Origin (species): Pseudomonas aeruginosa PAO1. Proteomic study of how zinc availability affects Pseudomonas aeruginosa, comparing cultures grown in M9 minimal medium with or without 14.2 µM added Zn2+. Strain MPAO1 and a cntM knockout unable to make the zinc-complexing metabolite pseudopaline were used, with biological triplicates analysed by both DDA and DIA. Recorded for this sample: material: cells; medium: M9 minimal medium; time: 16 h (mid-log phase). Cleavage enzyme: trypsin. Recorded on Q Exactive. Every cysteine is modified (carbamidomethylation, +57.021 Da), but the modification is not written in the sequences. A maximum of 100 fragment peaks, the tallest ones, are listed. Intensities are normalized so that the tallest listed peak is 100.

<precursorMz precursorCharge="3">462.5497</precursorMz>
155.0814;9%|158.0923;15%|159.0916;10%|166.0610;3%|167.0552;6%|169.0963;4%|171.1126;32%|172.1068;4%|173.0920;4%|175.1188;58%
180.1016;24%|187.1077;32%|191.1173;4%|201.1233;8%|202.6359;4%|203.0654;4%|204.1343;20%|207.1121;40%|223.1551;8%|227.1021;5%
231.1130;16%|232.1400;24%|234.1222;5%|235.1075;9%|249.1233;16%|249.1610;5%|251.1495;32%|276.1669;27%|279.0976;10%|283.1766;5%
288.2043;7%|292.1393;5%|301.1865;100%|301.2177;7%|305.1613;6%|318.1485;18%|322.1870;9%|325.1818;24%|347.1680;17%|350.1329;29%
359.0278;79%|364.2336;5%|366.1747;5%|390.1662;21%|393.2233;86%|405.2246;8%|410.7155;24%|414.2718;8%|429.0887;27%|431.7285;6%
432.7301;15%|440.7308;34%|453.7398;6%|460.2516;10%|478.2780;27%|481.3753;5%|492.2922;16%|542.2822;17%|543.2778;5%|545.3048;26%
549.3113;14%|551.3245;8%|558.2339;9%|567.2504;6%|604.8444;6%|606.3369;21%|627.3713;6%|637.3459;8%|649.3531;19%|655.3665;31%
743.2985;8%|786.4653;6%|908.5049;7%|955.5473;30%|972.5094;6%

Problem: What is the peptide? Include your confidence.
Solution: AYDVESDGGVAFR
Estimated probability: 99%

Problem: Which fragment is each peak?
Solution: 158.0923 = y1-NH3 | 175.1188 = y1 | 207.1121 = a2 | 235.1075 = b2 | 305.1613 = y2-NH3 | 322.1870 = y2 | 350.1329 = b3 | 393.2233 = y3 | 492.2922 = y4 | 549.3113 = y5 | 606.3369 = y6
Another precursor seems to contribute: IGIM[Oxidation]PGHIHLPGK, 3+, precursor 462.60. Ions: 171.1126 = b2 | 204.1343 = y2 | 301.1865 = y3 | 414.2718 = y4 | 955.5473 = y9 | 972.5094 = b9